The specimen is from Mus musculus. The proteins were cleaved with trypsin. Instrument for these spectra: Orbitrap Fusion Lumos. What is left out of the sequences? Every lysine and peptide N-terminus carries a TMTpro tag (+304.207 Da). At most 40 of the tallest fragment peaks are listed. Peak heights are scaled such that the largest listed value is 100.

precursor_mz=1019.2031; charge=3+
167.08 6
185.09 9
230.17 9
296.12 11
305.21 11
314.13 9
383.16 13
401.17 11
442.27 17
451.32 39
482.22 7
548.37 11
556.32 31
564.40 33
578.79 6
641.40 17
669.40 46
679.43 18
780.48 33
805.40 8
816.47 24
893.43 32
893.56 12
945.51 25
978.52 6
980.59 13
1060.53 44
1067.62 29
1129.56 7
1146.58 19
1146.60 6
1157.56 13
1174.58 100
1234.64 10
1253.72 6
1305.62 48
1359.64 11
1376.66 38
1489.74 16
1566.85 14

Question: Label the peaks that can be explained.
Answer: {"451.32": "y1 +K", "564.40": "y2 +L", "679.43": "y3 +D", "780.48": "y4 +T", "893.56": "y5 +L", "980.59": "y6 +S", "1067.62": "y7 +S", "1253.72": "y9 +SV", "1566.85": "y12 +PSE", "442.27": "b1 +H", "556.32": "b2 +N", "669.40": "b3 +L", "816.47": "b4 +F", "945.51": "b5 +E", "1060.53": "b6 +D", "1174.58": "b7 +N", "1305.62": "b8 +M", "1376.66": "b9 +A", "1489.74": "b10 +L", "1157.56": "b7-17", "578.79": "b7-18^2+", "1359.64": "b9-17", "893.43": "b13-17^2+", "1129.56": "b18-18^2+", "641.40": "a3", "1146.58": "a7", "167.08": "PS-18 internal", "185.09": "PS internal", "296.12": "PSE-18 internal", "314.13": "PSE internal", "401.17": "PSES internal", "305.21": "cleaved tag"}

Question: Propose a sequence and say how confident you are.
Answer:
1. HNLFEDNMALPSESVSSLTDLK, probability 99%

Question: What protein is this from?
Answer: Protein Niban 1 (Niban1, Q3UW53), residues 565 to 586.

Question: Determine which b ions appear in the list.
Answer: b1, b2, b3, b4, b5, b6, b7, b8, b9 and b10.